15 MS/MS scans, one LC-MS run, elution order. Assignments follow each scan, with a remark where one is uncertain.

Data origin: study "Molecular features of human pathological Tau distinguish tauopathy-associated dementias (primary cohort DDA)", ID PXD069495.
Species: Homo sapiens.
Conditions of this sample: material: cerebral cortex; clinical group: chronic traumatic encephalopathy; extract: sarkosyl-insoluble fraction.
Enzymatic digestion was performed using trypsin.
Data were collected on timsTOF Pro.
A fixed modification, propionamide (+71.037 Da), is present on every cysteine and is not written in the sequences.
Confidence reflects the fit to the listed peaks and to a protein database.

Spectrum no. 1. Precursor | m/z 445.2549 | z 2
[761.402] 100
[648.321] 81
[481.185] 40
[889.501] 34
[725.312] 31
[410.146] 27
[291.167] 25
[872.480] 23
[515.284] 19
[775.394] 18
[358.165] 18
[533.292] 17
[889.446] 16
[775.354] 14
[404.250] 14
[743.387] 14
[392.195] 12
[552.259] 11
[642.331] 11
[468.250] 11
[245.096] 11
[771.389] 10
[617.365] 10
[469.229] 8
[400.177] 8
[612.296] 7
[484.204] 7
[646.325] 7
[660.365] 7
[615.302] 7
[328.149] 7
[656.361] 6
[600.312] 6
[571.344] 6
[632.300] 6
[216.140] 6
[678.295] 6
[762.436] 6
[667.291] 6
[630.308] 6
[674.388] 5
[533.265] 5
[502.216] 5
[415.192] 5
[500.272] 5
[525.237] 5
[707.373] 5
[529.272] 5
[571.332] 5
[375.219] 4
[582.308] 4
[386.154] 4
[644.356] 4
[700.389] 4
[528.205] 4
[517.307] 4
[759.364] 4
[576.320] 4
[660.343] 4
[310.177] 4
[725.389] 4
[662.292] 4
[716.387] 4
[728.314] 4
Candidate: KLDELGSK (prob. 99%)
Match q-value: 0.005
Taxon: Homo sapiens
Assignments: {"y3": 291.17, "y4": 404.25, "b4-H2O": 468.25, "b4-NH3": 469.23, "y5-H2O": 515.28, "y5": 533.29, "b5-NH3": 582.31, "y6-H2O": 630.31, "y6": 648.32, "b6": 656.36, "b7-H2O": 725.39, "b7": 743.39, "y7": 761.40, "prec": 889.50}

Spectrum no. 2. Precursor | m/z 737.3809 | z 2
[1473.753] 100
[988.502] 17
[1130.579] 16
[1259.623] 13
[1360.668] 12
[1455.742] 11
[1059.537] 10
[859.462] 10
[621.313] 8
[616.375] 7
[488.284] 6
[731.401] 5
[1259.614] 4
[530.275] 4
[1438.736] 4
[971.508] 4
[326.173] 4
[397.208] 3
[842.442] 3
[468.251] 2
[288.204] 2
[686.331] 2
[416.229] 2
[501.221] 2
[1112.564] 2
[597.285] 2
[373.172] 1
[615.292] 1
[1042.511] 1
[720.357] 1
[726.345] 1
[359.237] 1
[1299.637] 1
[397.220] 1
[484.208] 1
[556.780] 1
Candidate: not identified

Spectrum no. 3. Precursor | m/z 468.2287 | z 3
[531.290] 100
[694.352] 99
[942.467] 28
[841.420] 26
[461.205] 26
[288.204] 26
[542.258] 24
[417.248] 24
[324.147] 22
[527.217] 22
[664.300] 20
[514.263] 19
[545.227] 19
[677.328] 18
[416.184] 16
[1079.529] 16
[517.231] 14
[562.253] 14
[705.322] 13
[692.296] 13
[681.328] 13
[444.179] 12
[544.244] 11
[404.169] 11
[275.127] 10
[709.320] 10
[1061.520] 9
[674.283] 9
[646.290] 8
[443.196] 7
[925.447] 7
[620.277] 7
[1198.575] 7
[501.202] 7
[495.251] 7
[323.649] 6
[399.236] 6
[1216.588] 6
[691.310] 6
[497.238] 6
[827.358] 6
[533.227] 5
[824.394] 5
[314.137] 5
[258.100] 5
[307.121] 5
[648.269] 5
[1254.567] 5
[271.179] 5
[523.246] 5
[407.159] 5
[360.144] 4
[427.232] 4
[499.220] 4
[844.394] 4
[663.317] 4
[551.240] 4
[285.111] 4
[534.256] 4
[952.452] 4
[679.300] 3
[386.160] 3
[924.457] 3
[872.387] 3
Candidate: no reliable match

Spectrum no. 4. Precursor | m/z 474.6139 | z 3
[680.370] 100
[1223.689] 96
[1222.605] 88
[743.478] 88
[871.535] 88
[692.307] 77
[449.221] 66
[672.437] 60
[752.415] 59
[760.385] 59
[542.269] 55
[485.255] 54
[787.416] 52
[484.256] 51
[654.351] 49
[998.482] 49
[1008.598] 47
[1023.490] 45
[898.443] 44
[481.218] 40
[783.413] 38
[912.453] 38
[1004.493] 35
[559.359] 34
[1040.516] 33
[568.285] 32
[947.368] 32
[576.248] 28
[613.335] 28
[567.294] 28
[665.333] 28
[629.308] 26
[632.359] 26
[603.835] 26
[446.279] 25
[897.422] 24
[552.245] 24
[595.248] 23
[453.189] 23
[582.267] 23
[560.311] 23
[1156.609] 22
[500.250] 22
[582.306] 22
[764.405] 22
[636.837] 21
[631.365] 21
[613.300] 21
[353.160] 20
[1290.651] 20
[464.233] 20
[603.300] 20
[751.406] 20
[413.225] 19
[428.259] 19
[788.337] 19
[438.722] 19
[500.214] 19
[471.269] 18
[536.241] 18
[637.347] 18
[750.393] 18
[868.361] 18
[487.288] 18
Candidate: VFVVKGLSSSSRR (prob. 35%)
Assignments: {"b7": 743.48}

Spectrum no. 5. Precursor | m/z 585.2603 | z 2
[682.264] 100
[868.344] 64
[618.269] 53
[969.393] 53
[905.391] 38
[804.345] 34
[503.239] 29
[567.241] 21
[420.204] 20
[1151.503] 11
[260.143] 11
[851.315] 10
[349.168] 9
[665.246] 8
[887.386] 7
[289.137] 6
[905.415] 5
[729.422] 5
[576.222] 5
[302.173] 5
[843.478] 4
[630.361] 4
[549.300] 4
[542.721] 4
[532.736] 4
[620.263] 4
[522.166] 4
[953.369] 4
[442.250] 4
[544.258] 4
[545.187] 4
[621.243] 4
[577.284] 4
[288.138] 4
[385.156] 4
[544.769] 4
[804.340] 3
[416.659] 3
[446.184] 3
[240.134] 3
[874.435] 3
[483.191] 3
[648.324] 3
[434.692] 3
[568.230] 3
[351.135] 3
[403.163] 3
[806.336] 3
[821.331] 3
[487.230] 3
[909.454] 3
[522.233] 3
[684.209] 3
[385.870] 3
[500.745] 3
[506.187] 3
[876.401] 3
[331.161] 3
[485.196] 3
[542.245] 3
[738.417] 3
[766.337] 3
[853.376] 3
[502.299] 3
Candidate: unknown

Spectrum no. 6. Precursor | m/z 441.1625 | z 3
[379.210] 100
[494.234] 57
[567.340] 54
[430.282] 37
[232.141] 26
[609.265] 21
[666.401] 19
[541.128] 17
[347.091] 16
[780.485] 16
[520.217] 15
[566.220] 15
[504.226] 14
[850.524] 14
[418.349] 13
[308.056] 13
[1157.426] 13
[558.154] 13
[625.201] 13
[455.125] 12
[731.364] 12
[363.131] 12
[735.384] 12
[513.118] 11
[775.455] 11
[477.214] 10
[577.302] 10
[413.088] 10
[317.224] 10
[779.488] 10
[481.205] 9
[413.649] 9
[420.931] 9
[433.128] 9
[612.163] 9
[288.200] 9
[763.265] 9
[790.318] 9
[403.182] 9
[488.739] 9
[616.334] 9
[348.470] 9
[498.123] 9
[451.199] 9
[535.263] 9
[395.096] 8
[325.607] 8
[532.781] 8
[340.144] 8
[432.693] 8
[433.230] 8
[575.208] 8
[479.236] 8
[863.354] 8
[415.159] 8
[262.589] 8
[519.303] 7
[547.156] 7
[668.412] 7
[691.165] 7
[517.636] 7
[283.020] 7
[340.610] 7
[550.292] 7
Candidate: unassigned

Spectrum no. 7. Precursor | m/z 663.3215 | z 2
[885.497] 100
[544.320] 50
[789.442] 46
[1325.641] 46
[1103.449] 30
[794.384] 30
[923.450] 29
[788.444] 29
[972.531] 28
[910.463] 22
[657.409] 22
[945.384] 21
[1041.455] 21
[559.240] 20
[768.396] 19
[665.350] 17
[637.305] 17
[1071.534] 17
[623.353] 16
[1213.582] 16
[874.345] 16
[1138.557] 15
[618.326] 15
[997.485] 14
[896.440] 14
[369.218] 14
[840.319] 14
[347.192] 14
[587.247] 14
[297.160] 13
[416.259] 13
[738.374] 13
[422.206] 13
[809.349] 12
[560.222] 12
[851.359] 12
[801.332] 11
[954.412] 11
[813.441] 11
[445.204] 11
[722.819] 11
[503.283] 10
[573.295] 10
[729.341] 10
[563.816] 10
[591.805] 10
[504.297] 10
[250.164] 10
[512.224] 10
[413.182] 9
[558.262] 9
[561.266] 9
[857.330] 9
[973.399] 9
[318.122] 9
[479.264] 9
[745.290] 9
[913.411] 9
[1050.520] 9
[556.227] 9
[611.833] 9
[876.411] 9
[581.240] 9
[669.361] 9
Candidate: no reliable match

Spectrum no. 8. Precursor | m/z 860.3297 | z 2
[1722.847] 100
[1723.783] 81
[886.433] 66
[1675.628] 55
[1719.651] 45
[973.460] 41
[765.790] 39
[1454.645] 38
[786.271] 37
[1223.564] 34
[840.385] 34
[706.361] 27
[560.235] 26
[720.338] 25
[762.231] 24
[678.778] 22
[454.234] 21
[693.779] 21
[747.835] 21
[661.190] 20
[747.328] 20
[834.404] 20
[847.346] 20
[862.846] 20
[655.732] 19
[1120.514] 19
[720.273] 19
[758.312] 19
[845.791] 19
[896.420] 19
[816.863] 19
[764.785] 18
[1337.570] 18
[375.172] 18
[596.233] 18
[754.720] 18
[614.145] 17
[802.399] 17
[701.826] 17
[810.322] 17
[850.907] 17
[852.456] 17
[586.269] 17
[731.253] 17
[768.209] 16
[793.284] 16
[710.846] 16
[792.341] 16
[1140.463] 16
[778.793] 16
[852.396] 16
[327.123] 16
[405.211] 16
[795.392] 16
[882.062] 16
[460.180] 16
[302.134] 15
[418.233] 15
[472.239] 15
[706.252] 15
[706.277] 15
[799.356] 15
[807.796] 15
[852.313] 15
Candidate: no confident match

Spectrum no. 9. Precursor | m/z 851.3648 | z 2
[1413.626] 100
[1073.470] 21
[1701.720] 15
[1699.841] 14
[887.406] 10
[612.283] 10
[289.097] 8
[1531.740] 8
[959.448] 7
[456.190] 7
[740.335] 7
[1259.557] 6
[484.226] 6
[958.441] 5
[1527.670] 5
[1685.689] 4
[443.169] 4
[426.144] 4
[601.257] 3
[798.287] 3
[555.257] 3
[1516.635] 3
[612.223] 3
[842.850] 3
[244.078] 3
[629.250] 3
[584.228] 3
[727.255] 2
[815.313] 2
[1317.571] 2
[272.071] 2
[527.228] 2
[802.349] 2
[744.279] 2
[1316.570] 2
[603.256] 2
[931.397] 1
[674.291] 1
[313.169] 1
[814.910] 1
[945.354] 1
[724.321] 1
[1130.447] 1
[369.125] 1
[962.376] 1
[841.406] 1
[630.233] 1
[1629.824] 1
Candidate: no reliable match

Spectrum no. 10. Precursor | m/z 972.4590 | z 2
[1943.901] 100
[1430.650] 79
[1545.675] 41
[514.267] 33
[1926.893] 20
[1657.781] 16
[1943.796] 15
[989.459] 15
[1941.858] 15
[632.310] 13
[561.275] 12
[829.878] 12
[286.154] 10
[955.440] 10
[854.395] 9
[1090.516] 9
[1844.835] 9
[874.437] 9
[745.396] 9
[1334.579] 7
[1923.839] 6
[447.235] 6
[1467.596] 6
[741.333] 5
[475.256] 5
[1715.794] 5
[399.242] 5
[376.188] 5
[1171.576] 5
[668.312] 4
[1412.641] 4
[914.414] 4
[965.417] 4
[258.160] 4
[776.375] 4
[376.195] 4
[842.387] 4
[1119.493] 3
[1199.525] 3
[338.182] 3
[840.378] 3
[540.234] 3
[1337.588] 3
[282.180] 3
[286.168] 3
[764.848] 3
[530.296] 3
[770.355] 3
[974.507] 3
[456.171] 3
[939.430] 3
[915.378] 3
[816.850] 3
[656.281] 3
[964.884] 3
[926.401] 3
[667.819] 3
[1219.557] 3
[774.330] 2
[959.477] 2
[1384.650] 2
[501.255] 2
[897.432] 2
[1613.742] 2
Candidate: no peptide assigned

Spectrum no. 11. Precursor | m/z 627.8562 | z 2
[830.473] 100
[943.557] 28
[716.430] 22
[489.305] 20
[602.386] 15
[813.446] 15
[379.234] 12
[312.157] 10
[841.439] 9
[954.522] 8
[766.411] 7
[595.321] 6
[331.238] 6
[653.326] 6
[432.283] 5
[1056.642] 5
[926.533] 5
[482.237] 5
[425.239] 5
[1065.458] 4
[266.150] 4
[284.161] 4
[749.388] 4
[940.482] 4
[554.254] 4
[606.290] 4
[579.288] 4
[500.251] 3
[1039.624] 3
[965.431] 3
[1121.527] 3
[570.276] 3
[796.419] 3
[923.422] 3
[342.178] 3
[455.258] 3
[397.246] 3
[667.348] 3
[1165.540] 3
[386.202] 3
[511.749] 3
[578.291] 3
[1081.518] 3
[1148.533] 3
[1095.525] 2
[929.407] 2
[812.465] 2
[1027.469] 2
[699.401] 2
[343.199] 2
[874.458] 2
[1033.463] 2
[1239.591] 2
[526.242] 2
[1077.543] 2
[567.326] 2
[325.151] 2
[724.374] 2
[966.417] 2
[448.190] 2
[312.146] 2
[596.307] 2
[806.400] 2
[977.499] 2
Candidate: unidentified

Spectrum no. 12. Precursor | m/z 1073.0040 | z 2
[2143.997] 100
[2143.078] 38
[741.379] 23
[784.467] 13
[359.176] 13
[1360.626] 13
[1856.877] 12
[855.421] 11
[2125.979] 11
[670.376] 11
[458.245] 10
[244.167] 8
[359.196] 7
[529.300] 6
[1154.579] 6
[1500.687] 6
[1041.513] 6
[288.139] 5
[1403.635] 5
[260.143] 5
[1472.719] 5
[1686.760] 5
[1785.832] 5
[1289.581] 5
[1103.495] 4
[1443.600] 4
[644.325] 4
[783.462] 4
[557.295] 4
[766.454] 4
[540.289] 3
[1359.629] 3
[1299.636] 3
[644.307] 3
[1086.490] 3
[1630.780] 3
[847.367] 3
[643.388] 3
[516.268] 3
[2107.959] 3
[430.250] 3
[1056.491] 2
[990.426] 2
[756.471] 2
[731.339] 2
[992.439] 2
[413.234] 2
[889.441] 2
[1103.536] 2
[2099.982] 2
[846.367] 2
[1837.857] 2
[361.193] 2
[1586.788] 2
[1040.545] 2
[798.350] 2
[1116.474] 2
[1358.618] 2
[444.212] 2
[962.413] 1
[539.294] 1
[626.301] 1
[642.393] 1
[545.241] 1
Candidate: no confident match

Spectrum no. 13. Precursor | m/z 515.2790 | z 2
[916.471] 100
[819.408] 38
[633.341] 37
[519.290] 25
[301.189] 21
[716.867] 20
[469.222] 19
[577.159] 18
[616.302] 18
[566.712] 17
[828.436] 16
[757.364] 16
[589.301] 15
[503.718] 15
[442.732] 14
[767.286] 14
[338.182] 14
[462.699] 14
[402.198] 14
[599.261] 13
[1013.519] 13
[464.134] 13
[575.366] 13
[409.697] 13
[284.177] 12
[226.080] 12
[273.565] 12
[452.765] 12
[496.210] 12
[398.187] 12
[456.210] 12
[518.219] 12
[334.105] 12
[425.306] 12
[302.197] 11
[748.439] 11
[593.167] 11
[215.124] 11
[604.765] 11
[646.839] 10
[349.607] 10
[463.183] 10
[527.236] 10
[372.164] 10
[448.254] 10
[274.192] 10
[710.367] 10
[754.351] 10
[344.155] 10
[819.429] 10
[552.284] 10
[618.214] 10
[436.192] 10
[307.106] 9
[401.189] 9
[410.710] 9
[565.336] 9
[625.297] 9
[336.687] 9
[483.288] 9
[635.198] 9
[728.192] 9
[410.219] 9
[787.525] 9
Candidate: unidentified

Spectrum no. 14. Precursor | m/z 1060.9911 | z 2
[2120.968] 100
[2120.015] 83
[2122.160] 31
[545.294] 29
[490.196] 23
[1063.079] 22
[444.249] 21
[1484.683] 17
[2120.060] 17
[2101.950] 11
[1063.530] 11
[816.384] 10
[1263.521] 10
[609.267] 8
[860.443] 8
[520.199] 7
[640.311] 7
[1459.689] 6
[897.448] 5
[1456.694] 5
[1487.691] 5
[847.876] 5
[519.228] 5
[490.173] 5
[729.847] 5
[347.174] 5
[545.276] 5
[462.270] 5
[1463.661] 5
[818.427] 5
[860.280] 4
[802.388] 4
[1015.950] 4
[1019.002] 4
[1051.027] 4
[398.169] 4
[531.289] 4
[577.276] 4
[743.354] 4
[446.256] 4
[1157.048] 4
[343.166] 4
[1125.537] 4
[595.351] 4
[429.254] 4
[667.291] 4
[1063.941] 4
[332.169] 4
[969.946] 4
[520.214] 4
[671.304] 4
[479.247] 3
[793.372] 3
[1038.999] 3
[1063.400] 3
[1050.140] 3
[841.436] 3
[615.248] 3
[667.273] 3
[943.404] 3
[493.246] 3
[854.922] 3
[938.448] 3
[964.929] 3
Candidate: no peptide assigned

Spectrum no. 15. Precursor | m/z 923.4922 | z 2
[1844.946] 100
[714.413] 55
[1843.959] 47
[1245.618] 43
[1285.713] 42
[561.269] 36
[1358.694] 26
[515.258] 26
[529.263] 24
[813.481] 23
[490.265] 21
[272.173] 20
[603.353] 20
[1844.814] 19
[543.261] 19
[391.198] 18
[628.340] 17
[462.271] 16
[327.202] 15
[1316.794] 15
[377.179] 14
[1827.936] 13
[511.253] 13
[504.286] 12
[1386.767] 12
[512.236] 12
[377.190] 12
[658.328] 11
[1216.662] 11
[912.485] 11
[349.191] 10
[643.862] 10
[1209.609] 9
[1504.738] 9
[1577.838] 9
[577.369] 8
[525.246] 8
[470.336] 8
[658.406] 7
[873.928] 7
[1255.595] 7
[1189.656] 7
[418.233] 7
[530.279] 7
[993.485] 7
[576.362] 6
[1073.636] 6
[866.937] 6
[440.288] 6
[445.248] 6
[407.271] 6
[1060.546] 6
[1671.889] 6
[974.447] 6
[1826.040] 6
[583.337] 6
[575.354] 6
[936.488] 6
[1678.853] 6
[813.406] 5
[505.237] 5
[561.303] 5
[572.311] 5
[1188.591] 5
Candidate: unassigned